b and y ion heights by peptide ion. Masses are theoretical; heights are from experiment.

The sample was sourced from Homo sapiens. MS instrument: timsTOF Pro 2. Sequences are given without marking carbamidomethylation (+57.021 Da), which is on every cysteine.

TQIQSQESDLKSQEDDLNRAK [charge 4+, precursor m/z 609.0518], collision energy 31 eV
230.114	39% b2+,
343.198	25% b3+,
416.220	41% y7++,
471.256	25% b4+,
488.294	25% y4+,
558.288	19% b5+,
588.286	37% y10++,
601.378	31% y5+,
652.334	100% y11++,
686.347	21% b6+,
708.876	42% y12++,
716.405	23% y6+,
766.389	22% y13++,
801.884	45% b14++,
809.905	40% y14++,
831.432	44% y7+,
859.397	23% b15++,
874.427	41% y15++,
938.456	26% y16++,
960.474	18% y8+,
973.453	10% b17++,
981.972	88% y17++,
1017.448	17% b9+,
1046.001	72% y18++,
1175.565	5% y10+,
1303.660	10% y11+

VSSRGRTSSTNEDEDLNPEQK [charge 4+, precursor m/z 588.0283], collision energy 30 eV
275.171	46% y2+,
364.701	47% y6++,
404.214	60% y3+,
459.741	51% b9++,
501.267	100% y4+,
510.265	81% b10++,
567.286	76% b11++,
615.310	62% y5+,
631.808	33% b12++,
689.321	45% b13++,
728.394	38% y6+,
753.843	48% b14++,
803.347	44% y14++,
811.356	67% b15++,
843.421	29% y7+,
867.898	72% b16++,
972.463	27% y8+

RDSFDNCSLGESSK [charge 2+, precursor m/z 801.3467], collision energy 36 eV
321.177	82% y3+,
450.219	86% y4+,
507.241	45% y5+,
621.263	100% b5+,
981.431	71% y9+,
982.368	81% b8+,
1095.452	44% b9+,
1096.458	89% y10+,
1368.548	79% b12+

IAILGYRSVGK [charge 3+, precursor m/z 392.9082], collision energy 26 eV
383.714	82% y7++,
440.256	100% y8++,
496.798	54% y9++,
532.317	69% y10++,
631.381	36% b6+,
709.399	18% y6+,
766.421	39% y7+,
879.505	76% y8+,
992.589	51% y9+